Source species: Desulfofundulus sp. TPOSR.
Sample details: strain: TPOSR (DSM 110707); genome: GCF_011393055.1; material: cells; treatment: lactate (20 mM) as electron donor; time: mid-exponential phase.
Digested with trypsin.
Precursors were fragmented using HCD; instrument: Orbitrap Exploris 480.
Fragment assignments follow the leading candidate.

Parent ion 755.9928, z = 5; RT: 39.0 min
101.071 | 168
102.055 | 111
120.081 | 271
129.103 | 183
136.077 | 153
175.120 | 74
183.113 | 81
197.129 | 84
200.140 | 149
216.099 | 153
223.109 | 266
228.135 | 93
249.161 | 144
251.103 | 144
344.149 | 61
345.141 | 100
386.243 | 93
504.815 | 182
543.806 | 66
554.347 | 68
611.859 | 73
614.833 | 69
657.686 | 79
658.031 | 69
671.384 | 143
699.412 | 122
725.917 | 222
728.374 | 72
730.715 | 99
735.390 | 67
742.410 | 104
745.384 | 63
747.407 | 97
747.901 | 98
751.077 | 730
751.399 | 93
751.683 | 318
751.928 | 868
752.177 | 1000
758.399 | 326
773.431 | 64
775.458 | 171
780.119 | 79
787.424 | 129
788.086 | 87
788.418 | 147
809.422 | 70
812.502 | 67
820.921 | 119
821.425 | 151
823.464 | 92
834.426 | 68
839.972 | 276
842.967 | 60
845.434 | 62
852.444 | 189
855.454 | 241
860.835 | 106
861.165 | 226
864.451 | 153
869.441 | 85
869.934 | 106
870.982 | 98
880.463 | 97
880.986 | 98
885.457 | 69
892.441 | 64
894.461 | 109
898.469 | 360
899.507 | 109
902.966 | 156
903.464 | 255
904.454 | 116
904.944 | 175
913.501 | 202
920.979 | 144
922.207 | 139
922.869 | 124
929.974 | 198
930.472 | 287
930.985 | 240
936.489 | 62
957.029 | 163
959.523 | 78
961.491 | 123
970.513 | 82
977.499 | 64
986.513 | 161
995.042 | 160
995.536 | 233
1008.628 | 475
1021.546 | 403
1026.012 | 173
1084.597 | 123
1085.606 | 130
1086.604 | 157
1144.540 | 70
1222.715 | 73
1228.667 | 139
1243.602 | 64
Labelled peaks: y1 at 175.120 | y6 at 671.384 | y13 2+ at 758.399 | y15 2+ at 852.444 | y16 2+ at 902.966 | y17 2+ at 959.523 | y18 2+ at 995.042 | b12 2+ at 728.374 | b14 2+ at 820.921 | b15 2+ at 894.461 | b16 2+ at 929.974 | b17 2+ at 986.513 | b15-H2O 2+ at 885.457 | b16-H2O 2+ at 920.979 | b17-H2O 2+ at 977.499 | imm Q at 101.071 | imm E at 102.055 | imm F at 120.081 | b14 2+ M+1 at 821.425 | y16 2+ M+1 at 903.464 | b16 2+ M+1 at 930.472 | y18 2+ M+1 at 995.536
Proposed peptide: KIVNETQFHNPFQGFALTSTPSEIRFDPLTGQR
Estimated probability: 90%
Alternatives: none close
Modified residues: none
Formula: C170H259N47O51
Precursor error: +4.2 ppm
Bonds covered: 9 of 32
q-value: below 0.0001
Neutral mass: 3774.928 Da
Order taken from the database: K1-F12, Q13-G14, S19-T20, P21-D27, P28-Q32